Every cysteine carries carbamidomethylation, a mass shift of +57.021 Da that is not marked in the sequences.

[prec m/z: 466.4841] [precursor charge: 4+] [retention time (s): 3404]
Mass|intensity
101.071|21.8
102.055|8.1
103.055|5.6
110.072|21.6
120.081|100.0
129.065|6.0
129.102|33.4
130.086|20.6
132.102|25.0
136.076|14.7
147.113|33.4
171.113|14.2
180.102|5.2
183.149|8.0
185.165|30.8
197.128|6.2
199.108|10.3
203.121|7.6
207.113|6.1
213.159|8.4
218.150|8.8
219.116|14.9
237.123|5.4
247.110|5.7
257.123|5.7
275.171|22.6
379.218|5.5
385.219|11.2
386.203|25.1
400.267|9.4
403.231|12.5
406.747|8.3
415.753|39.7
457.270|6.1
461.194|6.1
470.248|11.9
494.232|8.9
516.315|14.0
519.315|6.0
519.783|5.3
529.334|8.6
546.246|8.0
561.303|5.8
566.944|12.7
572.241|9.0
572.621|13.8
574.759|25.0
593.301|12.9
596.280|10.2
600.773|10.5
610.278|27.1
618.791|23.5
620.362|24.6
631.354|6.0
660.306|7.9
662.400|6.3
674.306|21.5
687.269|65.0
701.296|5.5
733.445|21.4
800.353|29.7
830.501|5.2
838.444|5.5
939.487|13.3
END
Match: FSDDHYRVAGAQIQGAK
Match probability: 0.99
Formula: C81H123N25O26 | Monoisotopic mass: 1861.9071 Da | Mass error: +0.1 ppm | Matched intensity: 46% | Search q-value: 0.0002 | Protein match: NAD(P) transhydrogenase, mitochondrial (NNT, Q13423) | Position in protein: 101-117 | Organism: Homo sapiens | Observed mass: 1861.907 Da | Residues whose order the peaks leave open: S2-H5, Y6-R7, V8-A9
Fragment ions: 147.113 y1 | 218.150 y2 | 275.171 y3 | 403.231 y4 | 516.315 y5 | 631.354 y12 2+ | 572.621 y16 3+ | 461.194 b7 2+ | 546.246 b9 2+ | 574.759 b10 2+ | 610.278 b11 2+ | 674.306 b12 2+ | 129.102 y1-H2O | 130.086 y1-NH3 | 385.219 y4-H2O | 386.203 y4-NH3 | 207.113 a2 | 257.123 int(GAQ) | 101.071 Q immonium | 110.072 H immonium | 120.081 F immonium | 136.076 Y immonium

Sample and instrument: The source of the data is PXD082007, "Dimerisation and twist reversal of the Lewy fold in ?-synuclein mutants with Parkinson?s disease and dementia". The biological source of the sample is Homo sapiens. Sample conditions: material: brain; extract: sarkosyl-insoluble fraction; method: label-free LC-MS/MS, Q Exactive Plus. Cleaved with trypsin. Note that fragmentation was by HCD.